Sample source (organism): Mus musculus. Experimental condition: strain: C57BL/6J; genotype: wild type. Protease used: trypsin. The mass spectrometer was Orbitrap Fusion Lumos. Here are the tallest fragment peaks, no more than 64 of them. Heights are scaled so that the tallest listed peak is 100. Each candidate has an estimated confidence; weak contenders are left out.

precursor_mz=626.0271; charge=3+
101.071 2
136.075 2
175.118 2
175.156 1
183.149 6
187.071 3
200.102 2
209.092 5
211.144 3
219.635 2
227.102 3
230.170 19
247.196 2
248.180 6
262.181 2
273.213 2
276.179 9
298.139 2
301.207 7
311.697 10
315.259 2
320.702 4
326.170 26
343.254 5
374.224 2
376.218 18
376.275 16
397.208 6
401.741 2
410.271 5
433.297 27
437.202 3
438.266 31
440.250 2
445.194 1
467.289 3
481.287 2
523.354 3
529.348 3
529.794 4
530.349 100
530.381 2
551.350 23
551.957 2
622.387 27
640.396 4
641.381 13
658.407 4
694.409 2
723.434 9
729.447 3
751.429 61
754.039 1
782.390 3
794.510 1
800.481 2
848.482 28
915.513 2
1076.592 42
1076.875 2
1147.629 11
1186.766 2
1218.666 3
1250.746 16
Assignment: [TMT6plex]-AHLAEPLDAAQPGK[TMT6plex]
Probability: 0.99
Runners-up: none close
Mods: a TMT 6/10/11-plex tag on the N-terminus and a TMT 6/10/11-plex tag on K14 | Chemical formula: C78[13C]8H140N20[15N]2O24 | Calculated mass: 1875.0620 Da | Precursor mass error: -1.3 ppm | Bond coverage: 13 of 13 | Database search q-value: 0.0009 | From protein: Cytoplasmic aconitate hydratase (Aco1, P28271) | Protein positions: 6-19 | Protein's organism: Mus musculus | Measured neutral mass: 1875.059 Da | Order taken from the database: none
Fragment annotation: {"y3": 530.349, "b5": 751.429, "b8": 1076.592, "b2": 438.266, "b6": 848.482, "y2": 433.297, "b4": 622.387, "internal PLD": 326.170, "b3": 551.350, "intact tag": 230.170, "b5++": 376.218, "y1": 376.275, "y4-NH3": 641.381, "b9": 1147.629, "b4++": 311.697, "b3++": 276.179, "a5": 723.434, "b1": 301.207, "internal PL-CO": 183.149, "internal PLDA": 397.208, "internal EP-H2O": 209.092, "a2": 410.271, "y4-H2O": 640.396, "b8-H2O++": 529.794, "y4": 658.407, "a3": 523.354, "y5": 729.447, "internal PL": 211.144, "b10": 1218.666, "internal EP": 227.102, "internal DA": 187.071, "b7++": 481.287, "y6": 800.481, "Imm-Q": 101.071, "internal AQ": 200.102, "b2++": 219.635, "y7": 915.513, "internal AEP": 298.139, "a1": 273.213}